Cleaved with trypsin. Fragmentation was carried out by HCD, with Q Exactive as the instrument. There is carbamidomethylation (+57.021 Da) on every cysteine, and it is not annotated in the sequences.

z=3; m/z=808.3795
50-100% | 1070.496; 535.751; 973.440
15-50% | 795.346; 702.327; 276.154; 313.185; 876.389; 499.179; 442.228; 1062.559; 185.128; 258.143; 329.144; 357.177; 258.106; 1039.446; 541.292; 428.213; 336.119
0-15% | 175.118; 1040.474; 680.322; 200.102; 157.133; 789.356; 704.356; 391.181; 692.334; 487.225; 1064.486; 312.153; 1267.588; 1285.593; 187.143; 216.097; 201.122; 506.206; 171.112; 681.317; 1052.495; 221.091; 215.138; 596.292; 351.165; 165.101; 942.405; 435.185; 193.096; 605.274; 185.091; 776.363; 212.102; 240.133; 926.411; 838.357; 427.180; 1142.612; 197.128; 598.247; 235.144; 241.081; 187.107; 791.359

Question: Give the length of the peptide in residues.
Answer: Residue count: 23.

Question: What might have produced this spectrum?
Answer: IAQEVYGYDVGGTPPSSPVDDEK (99%)

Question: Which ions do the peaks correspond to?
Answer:
157.133,a2
185.091,PS internal
185.128,b2
193.096,YG-CO internal
197.128,PV internal
200.102,AQ internal
216.097,GGT internal
221.091,YG internal
258.106,QE internal
258.143,y2-H2O
276.154,y2
312.153,PVD internal
313.185,b3
329.144,AQE internal
336.119,GYD internal
357.177,QEV internal
391.181,y3
427.180,PVDD internal
428.213,AQEV internal
435.185,GYDV internal
442.228,b4
487.225,y9(2+)
499.179,YGYD internal
506.206,y4
535.751,y10(2+)
541.292,b5
605.274,y5
702.327,y6
704.356,b6
789.356,y7
876.389,y8
973.440,y9
1052.495,y10-H2O
1070.496,y10
1285.593,y13